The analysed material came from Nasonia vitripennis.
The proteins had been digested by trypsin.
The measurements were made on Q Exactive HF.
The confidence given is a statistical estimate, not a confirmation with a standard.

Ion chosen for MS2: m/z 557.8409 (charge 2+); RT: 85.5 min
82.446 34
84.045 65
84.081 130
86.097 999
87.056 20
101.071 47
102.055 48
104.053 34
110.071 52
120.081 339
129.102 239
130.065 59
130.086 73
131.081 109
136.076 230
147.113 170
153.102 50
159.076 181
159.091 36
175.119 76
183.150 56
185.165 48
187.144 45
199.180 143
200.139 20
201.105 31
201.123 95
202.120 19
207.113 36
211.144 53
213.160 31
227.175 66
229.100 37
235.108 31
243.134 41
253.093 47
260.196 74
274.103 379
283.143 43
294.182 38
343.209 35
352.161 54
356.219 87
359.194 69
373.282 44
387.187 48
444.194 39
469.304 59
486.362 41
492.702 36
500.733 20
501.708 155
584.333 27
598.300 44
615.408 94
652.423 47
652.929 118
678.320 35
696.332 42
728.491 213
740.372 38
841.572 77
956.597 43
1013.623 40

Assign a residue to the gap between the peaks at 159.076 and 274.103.
A residue mass of 115.027, that of aspartate (D), matches the observed gap of 115.027.

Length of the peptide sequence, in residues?
Residues: 10.

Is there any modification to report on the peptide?
No, none.

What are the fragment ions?
147.113 y1, 260.196 y2, 373.282 y3, 486.362 y4, 615.408 y5, 728.491 y6, 841.572 y7, 956.597 y8, 1013.623 y9, 159.076 b2, 274.103 b3, 387.187 b4, 129.102 y1-H2O, 130.086 y1-NH3, 131.081 a2, 359.194 a4, 199.180 II-CO internal, 227.175 II internal, 243.134 IE internal, 356.219 IIE internal, 469.304 IIEL internal, 84.045 Imm-E-H2O, 84.081 Imm-K-NH3, 86.097 Imm-L/I, 102.055 Imm-E

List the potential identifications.
TGDIIELLLK
How sure: 99%
Next best: nothing close

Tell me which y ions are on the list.
y1, y2, y3, y4, y5, y6, y7, y8 and y9.

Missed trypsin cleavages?
No, none.

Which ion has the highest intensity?
mz=86.097; ion=Imm-L/I; description=the immonium ion of leucine or isoleucine

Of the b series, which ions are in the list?
b2, b3 and b4.